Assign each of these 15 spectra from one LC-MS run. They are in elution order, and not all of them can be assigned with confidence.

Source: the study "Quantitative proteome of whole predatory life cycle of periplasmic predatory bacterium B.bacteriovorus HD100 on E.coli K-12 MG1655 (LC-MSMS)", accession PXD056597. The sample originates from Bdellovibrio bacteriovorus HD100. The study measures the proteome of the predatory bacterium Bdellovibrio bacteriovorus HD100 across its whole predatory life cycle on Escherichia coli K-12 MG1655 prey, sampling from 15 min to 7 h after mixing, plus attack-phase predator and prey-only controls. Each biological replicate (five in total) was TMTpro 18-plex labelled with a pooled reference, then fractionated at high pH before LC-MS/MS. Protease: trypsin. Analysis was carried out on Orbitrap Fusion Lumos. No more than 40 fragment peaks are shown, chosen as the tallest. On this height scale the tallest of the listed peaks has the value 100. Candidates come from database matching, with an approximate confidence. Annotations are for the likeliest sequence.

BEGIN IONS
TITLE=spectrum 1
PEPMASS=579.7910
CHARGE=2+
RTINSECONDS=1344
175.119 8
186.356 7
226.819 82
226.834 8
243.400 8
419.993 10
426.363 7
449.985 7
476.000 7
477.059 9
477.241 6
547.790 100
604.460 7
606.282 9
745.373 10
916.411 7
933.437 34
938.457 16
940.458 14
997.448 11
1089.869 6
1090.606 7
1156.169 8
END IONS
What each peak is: -
Top candidate: not identified

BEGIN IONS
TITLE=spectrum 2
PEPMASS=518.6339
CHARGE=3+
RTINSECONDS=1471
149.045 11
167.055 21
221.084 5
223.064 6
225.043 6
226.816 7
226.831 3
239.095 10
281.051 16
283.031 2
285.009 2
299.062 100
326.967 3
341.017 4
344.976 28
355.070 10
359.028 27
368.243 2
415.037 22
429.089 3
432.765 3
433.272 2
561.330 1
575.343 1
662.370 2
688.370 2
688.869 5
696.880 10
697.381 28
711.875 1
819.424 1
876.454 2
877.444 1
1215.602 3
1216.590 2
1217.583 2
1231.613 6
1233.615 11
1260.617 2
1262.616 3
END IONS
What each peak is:
| m/z | ion |
|---|---|
| 368.243 | y3++ |
| 432.765 | y4++ |
| 433.272 | b1 |
| 561.330 | b2 |
| 819.424 | b4 |
Top candidate: (tmtpro)-QQEEQK(tmtpro)R [0.70]

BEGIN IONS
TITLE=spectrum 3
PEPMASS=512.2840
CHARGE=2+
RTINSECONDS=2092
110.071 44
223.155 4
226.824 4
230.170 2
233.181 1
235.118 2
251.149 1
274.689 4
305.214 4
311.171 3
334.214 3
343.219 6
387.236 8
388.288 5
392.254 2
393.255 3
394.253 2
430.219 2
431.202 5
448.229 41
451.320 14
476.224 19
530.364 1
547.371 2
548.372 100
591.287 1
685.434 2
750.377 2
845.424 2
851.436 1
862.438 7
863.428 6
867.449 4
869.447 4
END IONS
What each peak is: -
Top candidate: not identified

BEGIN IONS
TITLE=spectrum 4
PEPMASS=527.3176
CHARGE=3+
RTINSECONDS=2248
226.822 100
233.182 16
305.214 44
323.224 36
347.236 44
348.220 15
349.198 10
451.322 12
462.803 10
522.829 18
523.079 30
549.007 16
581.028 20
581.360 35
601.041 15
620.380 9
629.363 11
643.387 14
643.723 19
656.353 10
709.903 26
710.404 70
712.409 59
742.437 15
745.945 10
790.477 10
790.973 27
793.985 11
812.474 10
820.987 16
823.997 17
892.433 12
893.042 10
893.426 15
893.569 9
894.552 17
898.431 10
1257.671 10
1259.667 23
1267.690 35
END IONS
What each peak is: -
Top candidate: unknown

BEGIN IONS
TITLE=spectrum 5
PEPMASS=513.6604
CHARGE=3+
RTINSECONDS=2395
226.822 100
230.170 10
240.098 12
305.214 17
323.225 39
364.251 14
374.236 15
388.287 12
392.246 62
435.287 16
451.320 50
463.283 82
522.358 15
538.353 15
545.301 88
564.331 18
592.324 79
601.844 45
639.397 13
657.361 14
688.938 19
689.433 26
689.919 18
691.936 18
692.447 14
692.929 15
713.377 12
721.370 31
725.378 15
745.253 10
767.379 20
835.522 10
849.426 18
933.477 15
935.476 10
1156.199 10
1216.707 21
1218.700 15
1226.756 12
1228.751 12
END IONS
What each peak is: -
Top candidate: none found

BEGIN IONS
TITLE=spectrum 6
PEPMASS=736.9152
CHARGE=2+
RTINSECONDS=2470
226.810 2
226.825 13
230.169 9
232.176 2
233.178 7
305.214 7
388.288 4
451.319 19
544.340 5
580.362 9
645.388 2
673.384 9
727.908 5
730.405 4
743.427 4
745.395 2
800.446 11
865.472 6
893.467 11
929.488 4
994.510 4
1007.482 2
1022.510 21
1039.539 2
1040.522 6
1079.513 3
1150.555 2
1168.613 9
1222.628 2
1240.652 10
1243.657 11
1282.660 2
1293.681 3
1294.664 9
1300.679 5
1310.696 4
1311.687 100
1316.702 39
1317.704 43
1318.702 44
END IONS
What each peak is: -
Top candidate: unidentified

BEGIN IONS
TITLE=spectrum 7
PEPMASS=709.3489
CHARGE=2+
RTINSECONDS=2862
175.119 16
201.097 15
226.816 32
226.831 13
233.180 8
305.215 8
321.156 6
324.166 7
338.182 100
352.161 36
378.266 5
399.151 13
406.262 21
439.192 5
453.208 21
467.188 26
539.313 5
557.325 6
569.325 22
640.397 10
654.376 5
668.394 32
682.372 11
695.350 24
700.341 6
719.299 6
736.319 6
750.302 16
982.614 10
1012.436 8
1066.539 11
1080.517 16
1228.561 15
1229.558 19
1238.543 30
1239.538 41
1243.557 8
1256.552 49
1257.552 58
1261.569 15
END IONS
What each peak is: -
Top candidate: no reliable match

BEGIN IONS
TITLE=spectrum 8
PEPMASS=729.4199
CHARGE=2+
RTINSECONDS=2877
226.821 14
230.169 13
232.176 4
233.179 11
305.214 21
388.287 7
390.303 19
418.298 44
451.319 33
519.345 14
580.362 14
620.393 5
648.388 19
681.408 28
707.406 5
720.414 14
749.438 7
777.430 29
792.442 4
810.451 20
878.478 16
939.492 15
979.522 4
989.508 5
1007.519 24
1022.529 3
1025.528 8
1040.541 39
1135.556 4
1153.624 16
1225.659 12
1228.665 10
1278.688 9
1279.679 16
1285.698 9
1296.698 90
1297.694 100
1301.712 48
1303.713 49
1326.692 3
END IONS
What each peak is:
| m/z | ion |
|---|---|
| 305.214 | whole tag |
| 390.303 | a1 |
| 418.298 | b1 |
| 451.319 | y1 |
| 519.345 | b2 |
| 580.362 | y2 |
| 620.393 | a3 |
| 648.388 | b3 |
| 681.408 | y3 |
| 720.414 | parent-H2O++ |
| 749.438 | a4 |
| 777.430 | b4 |
| 792.442 | y4-H2O |
| 810.451 | y4 |
| 878.478 | b5 |
| 939.492 | y5 |
| 979.522 | a6 |
| 989.508 | b6-H2O |
| 1007.519 | b6 |
| 1022.529 | y6-H2O |
| 1040.541 | y6 |
Top candidate: (tmtpro)-LTEETEK(tmtpro) [0.95]
Calculated monoisotopic mass: 1456.8270 Da

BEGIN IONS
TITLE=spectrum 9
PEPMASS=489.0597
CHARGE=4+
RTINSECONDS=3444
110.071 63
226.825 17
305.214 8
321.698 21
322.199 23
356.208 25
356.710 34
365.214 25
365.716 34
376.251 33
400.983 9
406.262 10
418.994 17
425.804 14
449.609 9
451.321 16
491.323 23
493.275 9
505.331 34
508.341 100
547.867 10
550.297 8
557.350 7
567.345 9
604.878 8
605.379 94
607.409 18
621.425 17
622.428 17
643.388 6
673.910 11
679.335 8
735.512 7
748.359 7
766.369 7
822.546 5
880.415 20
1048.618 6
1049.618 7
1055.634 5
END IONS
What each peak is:
| m/z | ion |
|---|---|
| 110.071 | immonium H |
| 305.214 | whole tag |
| 425.804 | b2++ |
| 449.609 | b6+++ |
| 451.321 | y1 |
| 491.323 | b3++ |
| 508.341 | y2 |
| 547.867 | b4++ |
| 605.379 | b5++ |
| 607.409 | y3 |
| 673.910 | b6++ |
Top candidate: (tmtpro)-K(tmtpro)LMIDHVGK(tmtpro) [0.95]
Calculated monoisotopic mass: 1952.2063 Da

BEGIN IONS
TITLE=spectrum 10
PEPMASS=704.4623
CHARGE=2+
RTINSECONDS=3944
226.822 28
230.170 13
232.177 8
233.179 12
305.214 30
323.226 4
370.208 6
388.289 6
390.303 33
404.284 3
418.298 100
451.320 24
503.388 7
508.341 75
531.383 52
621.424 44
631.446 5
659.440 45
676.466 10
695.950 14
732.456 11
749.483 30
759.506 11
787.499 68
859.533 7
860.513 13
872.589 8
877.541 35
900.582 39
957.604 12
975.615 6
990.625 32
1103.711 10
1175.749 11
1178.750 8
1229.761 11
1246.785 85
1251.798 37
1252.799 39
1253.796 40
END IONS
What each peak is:
| m/z | ion |
|---|---|
| 305.214 | whole tag |
| 370.208 | int IQQ |
| 390.303 | a1 |
| 418.298 | b1 |
| 451.320 | y1 |
| 503.388 | a2 |
| 508.341 | y2 |
| 531.383 | b2 |
| 621.424 | y3 |
| 631.446 | a3 |
| 659.440 | b3 |
| 695.950 | parent-NH3++ |
| 732.456 | y4-NH3 |
| 749.483 | y4 |
| 759.506 | a4 |
| 787.499 | b4 |
| 860.513 | y5-NH3 |
| 872.589 | a5 |
| 877.541 | y5 |
| 900.582 | b5 |
| 957.604 | b6 |
| 990.625 | y6 |
Top candidate: (tmtpro)-LIQQIGK(tmtpro) [0.95]
Calculated monoisotopic mass: 1406.9106 Da

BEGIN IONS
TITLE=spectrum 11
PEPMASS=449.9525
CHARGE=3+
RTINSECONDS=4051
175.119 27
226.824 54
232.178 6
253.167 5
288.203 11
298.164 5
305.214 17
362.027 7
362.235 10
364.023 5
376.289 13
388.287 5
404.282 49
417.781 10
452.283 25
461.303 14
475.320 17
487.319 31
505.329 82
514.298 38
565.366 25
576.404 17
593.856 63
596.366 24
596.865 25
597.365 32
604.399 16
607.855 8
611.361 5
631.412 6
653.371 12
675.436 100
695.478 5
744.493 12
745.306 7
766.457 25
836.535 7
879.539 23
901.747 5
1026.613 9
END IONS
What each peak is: -
Top candidate: no reliable match

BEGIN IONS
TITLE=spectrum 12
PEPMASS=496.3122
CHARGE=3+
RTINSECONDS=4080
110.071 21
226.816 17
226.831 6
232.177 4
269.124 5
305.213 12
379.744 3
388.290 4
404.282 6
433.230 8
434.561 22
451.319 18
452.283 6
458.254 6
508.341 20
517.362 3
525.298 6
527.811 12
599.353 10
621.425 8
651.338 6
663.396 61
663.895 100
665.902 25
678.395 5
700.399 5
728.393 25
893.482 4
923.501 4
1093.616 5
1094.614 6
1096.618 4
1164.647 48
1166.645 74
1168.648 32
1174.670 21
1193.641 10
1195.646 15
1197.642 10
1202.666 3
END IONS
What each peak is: -
Top candidate: unidentified

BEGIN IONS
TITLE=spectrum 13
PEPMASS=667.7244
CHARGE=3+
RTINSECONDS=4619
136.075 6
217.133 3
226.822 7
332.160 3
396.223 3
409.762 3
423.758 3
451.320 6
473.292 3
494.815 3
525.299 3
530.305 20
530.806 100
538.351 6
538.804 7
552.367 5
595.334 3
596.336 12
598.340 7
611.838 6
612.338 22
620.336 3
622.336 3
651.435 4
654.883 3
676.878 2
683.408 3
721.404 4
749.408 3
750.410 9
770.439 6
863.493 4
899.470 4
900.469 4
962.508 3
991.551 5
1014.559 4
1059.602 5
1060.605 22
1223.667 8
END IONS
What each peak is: -
Top candidate: unidentified

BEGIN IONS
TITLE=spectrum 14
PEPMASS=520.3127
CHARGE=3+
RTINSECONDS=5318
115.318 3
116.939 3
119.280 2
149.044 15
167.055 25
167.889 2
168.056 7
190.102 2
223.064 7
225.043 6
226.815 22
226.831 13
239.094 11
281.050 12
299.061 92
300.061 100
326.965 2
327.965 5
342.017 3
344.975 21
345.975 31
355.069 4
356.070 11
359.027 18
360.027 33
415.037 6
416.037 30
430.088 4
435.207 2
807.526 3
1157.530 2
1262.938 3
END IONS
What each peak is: -
Top candidate: no reliable match

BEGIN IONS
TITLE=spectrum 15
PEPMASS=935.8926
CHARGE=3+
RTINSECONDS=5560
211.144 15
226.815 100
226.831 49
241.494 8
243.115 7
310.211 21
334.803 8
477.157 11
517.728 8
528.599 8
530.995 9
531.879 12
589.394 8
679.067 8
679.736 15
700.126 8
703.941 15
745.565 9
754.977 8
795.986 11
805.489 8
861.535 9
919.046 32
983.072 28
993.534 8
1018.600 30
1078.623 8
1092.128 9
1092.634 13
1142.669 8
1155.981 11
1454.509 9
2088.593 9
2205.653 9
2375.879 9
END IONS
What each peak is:
| m/z | ion |
|---|---|
| 310.211 | int VPL |
| 531.879 | b4++ |
| 589.394 | b5++ |
| 703.941 | b7++ |
| 795.986 | b9-H2O++ |
| 861.535 | b10++ |
| 919.046 | b11++ |
| 983.072 | b12++ |
| 1018.600 | b13++ |
| 1092.128 | b14++ |
| 1092.634 | b14++ isotope |
Top candidate: (tmtpro)-IVLK(tmtpro)DTQTTLDQAFVPLVVP [0.90]
Calculated monoisotopic mass: 2804.6549 Da